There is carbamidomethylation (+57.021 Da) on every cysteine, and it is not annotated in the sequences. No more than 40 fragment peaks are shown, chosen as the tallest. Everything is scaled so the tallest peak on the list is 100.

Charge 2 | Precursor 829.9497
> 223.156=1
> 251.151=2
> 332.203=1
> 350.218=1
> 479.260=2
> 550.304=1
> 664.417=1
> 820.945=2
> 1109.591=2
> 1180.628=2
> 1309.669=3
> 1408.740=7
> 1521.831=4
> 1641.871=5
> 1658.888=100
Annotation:
a(2) 223.156
b(2) 251.151
b(3)-H2O 332.203
b(3) 350.218
b(4) 479.260
b(5) 550.304
y(5) 664.417
parent-H2O 2+ 820.945
y(9) 1109.591
y(10) 1180.628
y(11) 1309.669
y(12) 1408.740
y(13) 1521.831
parent 1658.888
Proposed sequence: HLVEATNTEVKVYR (probable, 90%)
PTMs: none
Precursor mass error: +3.7 ppm
Matched intensity: 96%
Bond coverage: 6 of 13
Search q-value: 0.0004
Neutral mass: 1657.885 Da
Termini: one end was not made by the enzyme
Order not fixed by the main ion series: T6-E9, V10-R14

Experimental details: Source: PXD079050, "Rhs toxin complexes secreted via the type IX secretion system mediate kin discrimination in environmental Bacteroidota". This one is from Chryseobacterium nematophagum. Sample details: material: culture supernatant (secreted proteins); genotype: wild type; time: overnight culture; extract: TCA precipitation. Protease: trypsin. Recorded on timsTOF HT.